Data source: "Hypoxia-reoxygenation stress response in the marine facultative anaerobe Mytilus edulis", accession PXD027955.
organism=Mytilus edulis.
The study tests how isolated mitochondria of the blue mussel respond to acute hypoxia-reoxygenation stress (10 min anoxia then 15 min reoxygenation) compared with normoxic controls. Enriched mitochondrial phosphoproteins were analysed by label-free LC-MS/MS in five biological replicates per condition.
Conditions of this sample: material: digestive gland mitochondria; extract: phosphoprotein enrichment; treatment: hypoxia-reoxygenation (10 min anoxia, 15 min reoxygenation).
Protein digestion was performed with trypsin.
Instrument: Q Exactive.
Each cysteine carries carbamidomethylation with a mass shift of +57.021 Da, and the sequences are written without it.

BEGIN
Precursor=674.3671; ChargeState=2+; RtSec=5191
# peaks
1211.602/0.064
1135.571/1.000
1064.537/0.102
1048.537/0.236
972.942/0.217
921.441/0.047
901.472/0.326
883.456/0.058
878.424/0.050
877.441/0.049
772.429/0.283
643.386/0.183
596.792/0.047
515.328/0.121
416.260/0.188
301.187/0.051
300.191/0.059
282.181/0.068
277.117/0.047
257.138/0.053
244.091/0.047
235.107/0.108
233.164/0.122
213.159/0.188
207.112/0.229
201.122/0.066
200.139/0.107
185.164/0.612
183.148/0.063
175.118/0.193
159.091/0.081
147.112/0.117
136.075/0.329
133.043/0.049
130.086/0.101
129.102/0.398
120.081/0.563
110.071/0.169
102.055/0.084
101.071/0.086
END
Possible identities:
1. VISFEEQVGAIR, near certain
Formula: C60H98N16O19; Calculated monoisotopic mass: 1346.7194 Da; Cleavages seen: 8 of 11; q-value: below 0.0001; From protein: COP9 signalosome complex subunit 4 (MEDL_24758, A0A8S3RWI4); Species: Mytilus edulis; Observed mass: 1346.720 Da; Order not shown by the fragments: V1-I2, G9-I11
Identified fragments:
y10: 1135.571
a2: 185.164
imm. F: 120.081
y8: 901.472
y7: 772.429
y9: 1048.537
int SF-CO: 207.112
y1: 175.118
b2: 213.159
y4: 416.260
y6: 643.386
y5: 515.328
int SF: 235.107
imm. Q: 101.071
imm. E: 102.055
b3-H2O: 282.181
int IS: 201.122
b3: 300.191
y8-H2O: 883.456
int FE: 277.117